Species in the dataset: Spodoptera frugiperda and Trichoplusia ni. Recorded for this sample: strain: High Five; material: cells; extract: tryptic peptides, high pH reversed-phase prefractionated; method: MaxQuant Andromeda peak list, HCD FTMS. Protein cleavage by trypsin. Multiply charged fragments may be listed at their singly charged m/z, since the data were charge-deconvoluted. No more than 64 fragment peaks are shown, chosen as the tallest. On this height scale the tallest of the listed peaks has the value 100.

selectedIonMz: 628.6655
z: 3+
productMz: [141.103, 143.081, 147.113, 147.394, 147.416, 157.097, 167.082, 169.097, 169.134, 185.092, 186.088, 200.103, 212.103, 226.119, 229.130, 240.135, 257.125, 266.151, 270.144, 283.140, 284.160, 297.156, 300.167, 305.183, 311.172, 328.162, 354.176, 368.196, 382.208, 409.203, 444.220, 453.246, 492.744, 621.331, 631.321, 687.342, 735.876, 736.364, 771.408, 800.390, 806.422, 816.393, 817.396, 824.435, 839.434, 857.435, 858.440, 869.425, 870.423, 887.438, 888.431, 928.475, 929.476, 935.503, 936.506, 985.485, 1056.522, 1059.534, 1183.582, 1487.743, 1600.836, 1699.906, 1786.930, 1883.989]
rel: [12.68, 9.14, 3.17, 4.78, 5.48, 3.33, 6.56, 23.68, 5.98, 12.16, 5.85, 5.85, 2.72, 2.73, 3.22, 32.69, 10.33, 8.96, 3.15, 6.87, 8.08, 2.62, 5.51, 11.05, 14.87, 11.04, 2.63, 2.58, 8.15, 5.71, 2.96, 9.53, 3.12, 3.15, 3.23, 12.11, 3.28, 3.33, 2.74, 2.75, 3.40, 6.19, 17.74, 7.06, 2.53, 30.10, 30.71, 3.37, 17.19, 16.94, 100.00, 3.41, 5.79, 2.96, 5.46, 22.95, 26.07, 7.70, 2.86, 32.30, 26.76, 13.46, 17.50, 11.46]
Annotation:
147.113,y1 +K
305.183,y3 +GT
1059.534,y10
1487.743,y14
1600.836,y15 +I
1699.906,y16 +V
1786.930,y17 +S
185.092,b2 +PS
284.160,b3 +V
621.331,y12-18^2
167.082,b2-18
266.151,b3-18
157.097,a2
1883.989,p
444.220,internal-DATR
Top hit: PSVINNSIDATRPVDGTK
Certainty: 90%
Calculated mass: 1882.9749 Da; Intensity explained: 24%; Cleavages seen: 7 of 17; Protein match: Nuclear pore complex protein Nup154 (LOC113504413, A0A7E5WNZ7); Protein's organism: Trichoplusia ni; Observed mass: 1882.975 Da